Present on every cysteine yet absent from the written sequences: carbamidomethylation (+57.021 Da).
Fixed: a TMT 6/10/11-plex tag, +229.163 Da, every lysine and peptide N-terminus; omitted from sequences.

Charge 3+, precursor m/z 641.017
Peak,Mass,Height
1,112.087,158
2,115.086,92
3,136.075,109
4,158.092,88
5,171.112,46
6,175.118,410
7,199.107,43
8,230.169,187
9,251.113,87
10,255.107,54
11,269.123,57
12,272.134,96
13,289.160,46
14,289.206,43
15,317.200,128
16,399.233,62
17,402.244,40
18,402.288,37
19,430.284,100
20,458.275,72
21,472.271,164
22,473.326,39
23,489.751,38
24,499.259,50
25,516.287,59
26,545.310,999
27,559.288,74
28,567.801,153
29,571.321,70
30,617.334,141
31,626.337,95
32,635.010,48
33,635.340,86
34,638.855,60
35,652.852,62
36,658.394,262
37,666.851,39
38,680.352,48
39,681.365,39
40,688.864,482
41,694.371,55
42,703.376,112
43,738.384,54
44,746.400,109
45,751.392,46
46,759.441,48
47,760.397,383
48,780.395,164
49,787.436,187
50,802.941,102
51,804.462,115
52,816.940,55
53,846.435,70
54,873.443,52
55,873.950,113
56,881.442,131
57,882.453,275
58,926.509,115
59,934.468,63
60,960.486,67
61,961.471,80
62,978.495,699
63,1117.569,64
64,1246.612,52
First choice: SLDIERPTYTNLNR
Match probability: 99%
Molecular formula: C80[13C]4H138N23[15N]O27; Matched intensity: 81%; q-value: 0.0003; Neutral mass: 1920.029 Da
Labelled peaks:
112.087  R-NH3 immonium
136.075  Y immonium
158.092  y1-NH3
171.112  internal PT-CO
175.118  y1
199.107  internal PT
230.169  whole tag
272.134  y2-NH3
289.160  y2
289.206  a1
317.200  b1
399.233  internal IER
402.244  y3
402.288  a2
430.284  b2
472.271  b6++
489.751  y8++
499.259  y4-NH3
516.287  y4
545.310  b3
559.288  y9-NH3++
567.801  y9++
571.321  b8++
617.334  y5
635.010  p-H2O+++
635.340  p-NH3+++
652.852  b9++
658.394  b4
680.352  y11-NH3++
688.864  y11++
694.371  b10-H2O++
703.376  b10++
751.392  b11-H2O++
759.441  a5
760.397  b11++
780.395  y6
787.436  b5
816.940  b12++
881.442  y7
926.509  b6-NH3
960.486  y8-H2O
961.471  y8-NH3
978.495  y8
1117.569  y9-NH3
1246.612  y10-NH3

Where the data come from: The sample is from Chlamydomonas reinhardtii. Sample details: method: TMT 6-plex, Q Exactive Plus. The digestion used trypsin. Fragment ions were generated by HCD.